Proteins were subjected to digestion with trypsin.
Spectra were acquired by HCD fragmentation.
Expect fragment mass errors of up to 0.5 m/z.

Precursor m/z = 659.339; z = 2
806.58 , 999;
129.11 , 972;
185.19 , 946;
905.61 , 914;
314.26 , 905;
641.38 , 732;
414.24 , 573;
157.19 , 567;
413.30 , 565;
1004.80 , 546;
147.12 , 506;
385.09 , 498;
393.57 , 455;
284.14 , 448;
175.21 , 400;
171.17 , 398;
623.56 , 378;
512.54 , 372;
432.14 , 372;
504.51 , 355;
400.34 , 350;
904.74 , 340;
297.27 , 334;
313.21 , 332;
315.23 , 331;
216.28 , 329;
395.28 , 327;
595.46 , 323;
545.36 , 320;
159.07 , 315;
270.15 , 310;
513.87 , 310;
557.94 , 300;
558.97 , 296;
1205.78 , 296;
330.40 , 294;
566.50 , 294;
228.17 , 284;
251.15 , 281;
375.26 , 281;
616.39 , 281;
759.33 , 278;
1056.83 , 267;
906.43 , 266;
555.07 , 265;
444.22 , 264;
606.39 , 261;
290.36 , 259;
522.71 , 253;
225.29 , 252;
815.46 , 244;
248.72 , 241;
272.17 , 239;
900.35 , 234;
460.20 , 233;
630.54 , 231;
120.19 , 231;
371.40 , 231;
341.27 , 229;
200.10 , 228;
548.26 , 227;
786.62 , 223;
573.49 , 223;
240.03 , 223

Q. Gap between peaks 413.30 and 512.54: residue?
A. The difference is 99.24, which corresponds to valine (V), residue mass 99.07.

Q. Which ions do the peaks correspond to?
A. {"147.12": "y1 +K", "375.26": "y3 +VE", "806.58": "y7", "905.61": "y8 +V", "1004.80": "y9 +V", "185.19": "b2 +IA", "314.26": "b3 +E", "413.30": "b4 +V", "512.54": "b5 +V", "395.28": "b4-H2O", "157.19": "a2", "906.43": "y8 M+1"}

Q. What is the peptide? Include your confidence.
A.
* IAEVVAC(cam)EAVEK | 98%

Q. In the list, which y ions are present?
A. y1, y3, y7, y8 and y9.

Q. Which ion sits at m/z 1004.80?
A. At m/z 1004.80: y9, corresponding to the last 9 residues (VVACEAVEK), charge 1+.

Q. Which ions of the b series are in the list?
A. b2, b3, b4 and b5.